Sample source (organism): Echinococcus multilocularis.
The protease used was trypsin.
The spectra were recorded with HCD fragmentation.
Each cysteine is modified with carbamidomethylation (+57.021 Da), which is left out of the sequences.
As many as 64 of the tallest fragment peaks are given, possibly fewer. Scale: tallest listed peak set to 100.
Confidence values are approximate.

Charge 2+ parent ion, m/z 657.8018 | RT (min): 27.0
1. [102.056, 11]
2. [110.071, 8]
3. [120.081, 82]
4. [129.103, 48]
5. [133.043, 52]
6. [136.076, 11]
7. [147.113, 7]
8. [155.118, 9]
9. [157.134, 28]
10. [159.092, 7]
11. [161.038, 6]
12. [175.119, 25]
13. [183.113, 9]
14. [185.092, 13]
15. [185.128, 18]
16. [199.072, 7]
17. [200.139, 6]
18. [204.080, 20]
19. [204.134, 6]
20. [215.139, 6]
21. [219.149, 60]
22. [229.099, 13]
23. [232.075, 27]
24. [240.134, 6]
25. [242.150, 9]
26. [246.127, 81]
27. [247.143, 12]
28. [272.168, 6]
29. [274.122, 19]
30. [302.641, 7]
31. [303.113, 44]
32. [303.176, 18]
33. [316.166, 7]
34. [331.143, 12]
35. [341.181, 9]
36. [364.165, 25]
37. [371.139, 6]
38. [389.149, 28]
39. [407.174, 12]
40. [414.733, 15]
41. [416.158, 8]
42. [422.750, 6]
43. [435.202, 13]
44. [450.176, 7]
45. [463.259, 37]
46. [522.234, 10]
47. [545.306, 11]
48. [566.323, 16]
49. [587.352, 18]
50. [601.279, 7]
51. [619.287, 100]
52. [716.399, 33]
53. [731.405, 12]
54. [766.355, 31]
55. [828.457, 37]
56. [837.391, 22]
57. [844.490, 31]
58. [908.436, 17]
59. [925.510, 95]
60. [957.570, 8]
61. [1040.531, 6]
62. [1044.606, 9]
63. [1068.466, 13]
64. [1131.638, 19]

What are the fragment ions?
120.08 [Imm-F]; 129.10 [y1-H2O]; 133.04 [Imm-C(cam)]; 147.11 [y1]; 204.13 [y2]; 219.15 [a2]; 247.14 [b2]; 303.11 [internal-CAA]; 316.17 [internal-AFP]; 331.14 [internal-VCA]; 364.17 [y3]; 407.17 [b3]; 416.16 [internal-PSAC]; 435.20 [y4]; 522.23 [y5]; 601.28 [y6-H2O]; 619.29 [y6]; 766.36 [y7]; 837.39 [y8]; 908.44 [y9]; 1068.47 [y10]

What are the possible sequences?
FVCAAFPSACGK, probability 99%
Probable second peptide in the scan: ALSSLKEALVER (2+), giving 175.12 [y1]; 185.13 [b2]; 587.35 [y5]; 844.49 [y7]; 957.57 [y8]; 1044.61 [y9]; 1131.64 [y10]